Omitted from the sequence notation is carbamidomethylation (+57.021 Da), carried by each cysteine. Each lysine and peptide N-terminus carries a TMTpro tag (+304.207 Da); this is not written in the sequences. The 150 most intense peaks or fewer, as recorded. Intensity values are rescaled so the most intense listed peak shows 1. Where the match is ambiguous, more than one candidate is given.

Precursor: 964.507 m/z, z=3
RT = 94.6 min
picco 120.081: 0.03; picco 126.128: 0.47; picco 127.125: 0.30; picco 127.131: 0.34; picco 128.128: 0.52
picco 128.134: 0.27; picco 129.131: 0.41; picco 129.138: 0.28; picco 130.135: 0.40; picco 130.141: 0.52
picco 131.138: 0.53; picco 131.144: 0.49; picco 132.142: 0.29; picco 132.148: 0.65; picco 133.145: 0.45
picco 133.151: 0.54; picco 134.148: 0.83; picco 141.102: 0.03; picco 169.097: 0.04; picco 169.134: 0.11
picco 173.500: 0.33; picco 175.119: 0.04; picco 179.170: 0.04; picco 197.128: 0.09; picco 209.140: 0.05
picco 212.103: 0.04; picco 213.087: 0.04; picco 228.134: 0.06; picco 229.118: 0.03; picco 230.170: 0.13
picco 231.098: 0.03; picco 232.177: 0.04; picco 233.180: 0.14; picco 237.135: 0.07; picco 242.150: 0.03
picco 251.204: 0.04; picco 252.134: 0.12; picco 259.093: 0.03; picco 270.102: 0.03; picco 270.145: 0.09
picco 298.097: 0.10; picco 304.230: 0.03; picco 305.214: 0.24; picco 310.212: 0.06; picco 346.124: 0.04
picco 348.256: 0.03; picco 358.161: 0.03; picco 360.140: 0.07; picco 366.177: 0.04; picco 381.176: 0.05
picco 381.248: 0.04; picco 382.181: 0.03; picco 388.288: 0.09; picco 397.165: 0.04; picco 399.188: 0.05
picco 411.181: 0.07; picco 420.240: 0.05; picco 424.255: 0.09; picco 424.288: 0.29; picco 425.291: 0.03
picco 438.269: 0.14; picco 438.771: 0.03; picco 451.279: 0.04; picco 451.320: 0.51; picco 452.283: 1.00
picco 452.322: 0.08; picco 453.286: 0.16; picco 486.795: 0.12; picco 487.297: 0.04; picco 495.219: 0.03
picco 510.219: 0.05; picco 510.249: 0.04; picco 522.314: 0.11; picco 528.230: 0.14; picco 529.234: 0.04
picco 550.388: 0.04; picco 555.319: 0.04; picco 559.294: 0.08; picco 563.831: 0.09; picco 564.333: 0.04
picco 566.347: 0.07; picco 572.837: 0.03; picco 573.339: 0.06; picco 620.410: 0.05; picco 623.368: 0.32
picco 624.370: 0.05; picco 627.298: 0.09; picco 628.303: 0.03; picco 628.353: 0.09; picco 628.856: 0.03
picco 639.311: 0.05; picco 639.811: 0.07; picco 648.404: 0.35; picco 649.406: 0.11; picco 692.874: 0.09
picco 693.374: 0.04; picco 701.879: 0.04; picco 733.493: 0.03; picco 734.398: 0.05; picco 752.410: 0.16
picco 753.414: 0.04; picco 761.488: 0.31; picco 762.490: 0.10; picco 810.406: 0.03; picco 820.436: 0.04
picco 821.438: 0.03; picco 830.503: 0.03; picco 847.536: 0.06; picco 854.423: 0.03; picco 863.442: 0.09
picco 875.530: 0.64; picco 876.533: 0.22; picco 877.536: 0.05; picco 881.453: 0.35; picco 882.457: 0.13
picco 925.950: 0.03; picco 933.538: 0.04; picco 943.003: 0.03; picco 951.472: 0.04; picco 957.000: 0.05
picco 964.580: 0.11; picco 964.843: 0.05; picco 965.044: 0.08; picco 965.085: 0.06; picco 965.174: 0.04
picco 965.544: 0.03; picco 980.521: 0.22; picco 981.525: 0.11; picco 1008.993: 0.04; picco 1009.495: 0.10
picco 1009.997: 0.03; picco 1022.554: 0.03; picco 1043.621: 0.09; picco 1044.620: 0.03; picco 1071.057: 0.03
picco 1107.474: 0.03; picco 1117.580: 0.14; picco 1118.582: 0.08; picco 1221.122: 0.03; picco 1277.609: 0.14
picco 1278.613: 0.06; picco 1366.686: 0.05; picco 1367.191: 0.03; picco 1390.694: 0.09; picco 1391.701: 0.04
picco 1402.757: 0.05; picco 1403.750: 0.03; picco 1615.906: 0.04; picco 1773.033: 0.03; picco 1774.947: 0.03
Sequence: FPVLNPATEEVICHVEEGDK
Match confidence: 55%
Next best: FPVINPATEEVICHVEEGDK (confidence 40%)
I/L variants: identical fragment masses.
Matched peaks for the leading candidate: 451.320 [y1+] | 566.347 [y2+] | 623.368 [y3+] | 752.410 [y4+] | 881.453 [y5+] | 980.521 [y6+] | 1117.580 [y7+] | 559.294 [y7++] | 1277.609 [y8+] | 639.311 [y8++] | 1390.694 [y9+] | 1008.993 [y15++] | 452.283 [b1+] | 648.404 [b3+] | 761.488 [b4+] | 875.530 [b5+] | 1043.621 [b7+] | 1402.757 [b10+] | 1774.947 [b13+] | 734.398 [y4-H2O+] | 863.442 [y5-H2O+] | 951.472 [y14-H2O++] | 424.288 [a1+] | 620.410 [a3+] | 733.493 [a4+] | 847.536 [a5+] | 141.102 [internal PA-CO] | 169.097 [internal PA] | 169.134 [internal PV-CO] | 197.128 [internal PV] | 209.140 [internal HV-CO] | 212.103 [internal NP] | 213.087 [internal TE-H2O] | 228.134 [internal LN] | 229.118 [internal EV] | 231.098 [internal TE] | 237.135 [internal HV] | 252.134 [internal PAT-H2O] | 259.093 [internal EE] | 270.102 [internal CH-CO] | 270.145 [internal PAT] | 298.097 [internal CH] | 310.212 [internal PVL] | 358.161 [internal EEV] | 360.140 [internal TEE] | 366.177 [internal HVE] | 397.165 [internal CHV] | 399.188 [internal PATE] | 411.181 [internal ICH] | 424.255 [internal PVLN] | 495.219 [internal HVEE] | 510.249 [internal VICH] | 528.230 [internal PATEE] | 627.298 [internal PATEEV] | 120.081 [imm(F)] | 305.214 [cleaved tag] | 126.128 [tag reporter] | 127.125 [tag reporter] | 127.131 [tag reporter] | 128.128 [tag reporter] | 128.134 [tag reporter] | 129.131 [tag reporter] | 129.138 [tag reporter] | 130.135 [tag reporter] | 130.141 [tag reporter] | 131.138 [tag reporter] | 131.144 [tag reporter] | 132.142 [tag reporter] | 132.148 [tag reporter] | 133.145 [tag reporter] | 133.151 [tag reporter] | 134.148 [tag reporter] | 425.291 [a1+ 13C] | 452.322 [y1+ 13C] | 453.286 [b1+ 13C] | 529.234 [internal PATEE 13C] | 624.370 [y3+ 13C] | 628.303 [internal PATEEV 13C] | 639.811 [y8++ 13C] | 649.406 [b3+ 13C] | 753.414 [y4+ 13C] | 762.490 [b4+ 13C] | 876.533 [b5+ 13C] | 877.536 [b5+ 13C2] | 882.457 [y5+ 13C] | 981.525 [y6+ 13C] | 1044.620 [b7+ 13C] | 1118.582 [y7+ 13C] | 1278.613 [y8+ 13C] | 1391.701 [y9+ 13C] | 1403.750 [b10+ 13C]

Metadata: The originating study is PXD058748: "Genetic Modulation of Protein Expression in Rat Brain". The sample was prepared from Rattus norvegicus. Sample details: material: whole brain. Enzyme used for proteolysis: trypsin. The peptide ions were fragmented by HCD; the mass spectrometer was Orbitrap Fusion.